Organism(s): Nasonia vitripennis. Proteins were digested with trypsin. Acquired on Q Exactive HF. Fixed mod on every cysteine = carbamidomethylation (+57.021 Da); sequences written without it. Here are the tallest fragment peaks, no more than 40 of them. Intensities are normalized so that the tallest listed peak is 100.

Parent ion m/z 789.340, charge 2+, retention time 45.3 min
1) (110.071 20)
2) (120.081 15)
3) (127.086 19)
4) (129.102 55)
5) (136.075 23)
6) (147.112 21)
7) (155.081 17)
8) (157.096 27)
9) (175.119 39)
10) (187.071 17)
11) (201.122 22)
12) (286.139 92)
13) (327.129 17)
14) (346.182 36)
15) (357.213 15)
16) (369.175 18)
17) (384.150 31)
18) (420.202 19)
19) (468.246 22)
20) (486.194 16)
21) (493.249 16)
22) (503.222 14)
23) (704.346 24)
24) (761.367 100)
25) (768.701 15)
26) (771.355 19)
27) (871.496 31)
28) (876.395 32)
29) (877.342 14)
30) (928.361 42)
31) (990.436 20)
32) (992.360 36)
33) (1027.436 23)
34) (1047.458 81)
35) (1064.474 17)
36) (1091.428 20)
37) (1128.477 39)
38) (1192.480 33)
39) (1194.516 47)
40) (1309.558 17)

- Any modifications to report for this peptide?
  No, none.

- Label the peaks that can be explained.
  120.081 (F immonium), 127.086 (a2+), 155.081 (b2+), 175.119 (y1+), 327.129 (int(PND)), 346.182 (y3+), 384.150 (b4+), 493.249 (y4+), 704.346 (y6+), 761.367 (y7+), 876.395 (y8+), 990.436 (y9+), 1047.458 (y10+), 1194.516 (y11+), 1309.558 (y12+)

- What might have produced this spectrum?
  GPNDFGNDGPNFGNR
Reliability: 0.99

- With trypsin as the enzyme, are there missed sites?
  The peptide contains none.

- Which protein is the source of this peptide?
  YLP motif-containing protein 1 (A0A7M7IRU7), residues 1004 to 1018 (other genes whose proteins hold it: 1).

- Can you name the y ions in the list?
  y1, y3, y4, y6, y7, y8, y9, y10, y11 and y12.

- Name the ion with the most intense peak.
  Ion: y7+. m/z: 761.367. Corresponds to the last 7 residues (GPNFGNR), charge 1+.